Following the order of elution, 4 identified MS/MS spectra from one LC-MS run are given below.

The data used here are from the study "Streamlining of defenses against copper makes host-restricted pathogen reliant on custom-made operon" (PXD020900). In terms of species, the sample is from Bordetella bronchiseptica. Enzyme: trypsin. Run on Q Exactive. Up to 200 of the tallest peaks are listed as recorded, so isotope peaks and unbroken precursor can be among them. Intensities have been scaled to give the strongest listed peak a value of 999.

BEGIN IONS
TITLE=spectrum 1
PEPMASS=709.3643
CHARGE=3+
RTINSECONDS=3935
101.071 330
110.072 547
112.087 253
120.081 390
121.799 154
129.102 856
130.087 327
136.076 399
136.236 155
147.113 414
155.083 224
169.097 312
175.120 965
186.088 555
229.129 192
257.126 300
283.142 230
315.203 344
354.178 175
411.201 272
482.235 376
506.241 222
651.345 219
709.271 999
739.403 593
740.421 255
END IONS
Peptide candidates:
#1 GGAAPAGQQPAPGQQAPAQQPAK (0.90)
Mods: none; Theoretical neutral mass: 2125.0665 Da; Mass error: +2.2 ppm; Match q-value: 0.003; Taxon: Bordetella bronchiseptica
Identified fragments:
  129.102 y1-H2O
  186.088 b3
  147.113 y1
  482.235 b7
  315.203 y3
  101.071 Imm-Q
  130.087 y1-NH3
  257.126 b4
  411.201 internal GQQP
  283.142 internal PGQ
  229.129 a4
  354.178 b5

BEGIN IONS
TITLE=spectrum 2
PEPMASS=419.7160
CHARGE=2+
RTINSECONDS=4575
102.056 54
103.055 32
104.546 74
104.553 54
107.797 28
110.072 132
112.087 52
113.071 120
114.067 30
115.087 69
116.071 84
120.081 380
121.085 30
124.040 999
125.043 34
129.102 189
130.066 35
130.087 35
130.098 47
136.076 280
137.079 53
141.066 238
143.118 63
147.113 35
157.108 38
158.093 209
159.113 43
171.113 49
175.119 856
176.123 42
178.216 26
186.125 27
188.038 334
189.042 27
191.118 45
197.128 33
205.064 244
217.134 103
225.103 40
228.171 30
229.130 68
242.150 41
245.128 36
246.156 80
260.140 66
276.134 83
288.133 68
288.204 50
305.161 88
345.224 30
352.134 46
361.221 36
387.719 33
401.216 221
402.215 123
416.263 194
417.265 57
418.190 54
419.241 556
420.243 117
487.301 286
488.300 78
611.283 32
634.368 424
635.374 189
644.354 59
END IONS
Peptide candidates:
#1 GM[+15.9949]FAGLAR (0.99)
Mods: oxidation on M2; Theoretical neutral mass: 837.4167 Da; Mass error: +0.9 ppm; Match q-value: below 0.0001; Taxon: Bordetella bronchiseptica
Identified fragments:
  175.119 y1
  634.368 y6
  120.081 Imm-F
  487.301 y5
  205.064 b2
  141.066 b2-CH4SO
  158.093 y1-NH3
  416.263 y4
  635.374 y6 isotope
  276.134 internal FAG
  246.156 y2
  488.300 y5 isotope
  288.133 b3-CH4SO
  229.130 y2-NH3
  417.265 y4 isotope
  112.087 Imm-R-NH3
  352.134 b3
  176.123 y1 isotope
  242.150 internal AGL
  157.108 y1-H2O
  387.719 precursor-CH4SO++
  121.085 Imm-F isotope

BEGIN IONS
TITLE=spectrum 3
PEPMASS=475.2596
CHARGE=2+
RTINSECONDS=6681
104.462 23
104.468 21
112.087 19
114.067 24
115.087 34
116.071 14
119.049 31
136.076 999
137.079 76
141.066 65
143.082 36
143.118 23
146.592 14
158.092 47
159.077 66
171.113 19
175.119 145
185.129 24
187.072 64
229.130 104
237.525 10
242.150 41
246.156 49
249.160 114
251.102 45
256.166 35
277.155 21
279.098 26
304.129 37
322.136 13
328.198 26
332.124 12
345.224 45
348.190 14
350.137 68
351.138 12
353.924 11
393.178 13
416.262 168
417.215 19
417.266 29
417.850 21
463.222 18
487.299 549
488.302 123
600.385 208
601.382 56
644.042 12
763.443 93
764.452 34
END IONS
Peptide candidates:
#1 ADYLAAVAR (0.99)
Mods: none; Theoretical neutral mass: 948.5029 Da; Mass error: +1.9 ppm; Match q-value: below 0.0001; Taxon: Bordetella bronchiseptica
Identified fragments:
  136.076 Imm-Y
  487.299 y5
  600.385 y6
  416.262 y4
  175.119 y1
  488.302 y5 isotope
  249.160 internal YL-CO
  229.130 y2-NH3
  763.443 y7
  137.079 Imm-Y isotope
  350.137 b3
  159.077 a2
  187.072 b2
  246.156 y2
  158.092 y1-NH3
  345.224 y3
  251.102 internal DY-CO
  242.150 internal AAV
  143.082 internal AA
  256.166 internal LAA
  764.452 y7 isotope
  115.087 internal AA-CO
  417.266 y4 isotope
  279.098 internal DY
  328.198 y3-NH3
  185.129 internal LA
  143.118 internal AV-CO
  277.155 internal YL
  171.113 internal AV
  112.087 Imm-R-NH3
  463.222 b4
  348.190 internal YLA
  322.136 a3
  351.138 b3 isotope
  332.124 b3-H2O

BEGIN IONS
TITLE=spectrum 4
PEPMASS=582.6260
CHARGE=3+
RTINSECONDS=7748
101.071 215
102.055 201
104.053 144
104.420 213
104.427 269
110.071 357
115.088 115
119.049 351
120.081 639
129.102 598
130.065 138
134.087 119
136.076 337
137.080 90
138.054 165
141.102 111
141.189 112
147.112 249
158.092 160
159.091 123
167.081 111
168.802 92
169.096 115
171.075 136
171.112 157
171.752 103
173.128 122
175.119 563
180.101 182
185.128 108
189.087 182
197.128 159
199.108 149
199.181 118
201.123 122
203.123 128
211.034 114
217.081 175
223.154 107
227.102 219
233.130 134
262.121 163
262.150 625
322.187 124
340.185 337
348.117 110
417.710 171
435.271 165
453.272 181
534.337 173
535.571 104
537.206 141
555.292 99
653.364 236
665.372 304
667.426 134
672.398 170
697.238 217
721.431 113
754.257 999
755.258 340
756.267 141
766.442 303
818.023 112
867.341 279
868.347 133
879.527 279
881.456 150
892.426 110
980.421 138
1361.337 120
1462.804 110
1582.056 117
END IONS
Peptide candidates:
#1 GQKPEILLIGC[+57.0215]C[+57.0215]DSR (0.99)
Mods: carbamidomethylation on C11 and carbamidomethylation on C12; Theoretical neutral mass: 1744.8600 Da; Mass error: -2.2 ppm; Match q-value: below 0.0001; Taxon: Bordetella bronchiseptica
Identified fragments:
  754.257 y6
  262.150 y2
  175.119 y1
  755.258 y6 isotope
  340.185 internal PEI
  766.442 b7
  879.527 b8
  867.341 y7
  653.364 b6
  697.238 y5
  101.071 Imm-Q
  102.055 Imm-E
  453.272 internal PEIL
  158.092 a2
  756.267 y6 2nd isotope
  537.206 y4
  980.421 y8
  868.347 y7 isotope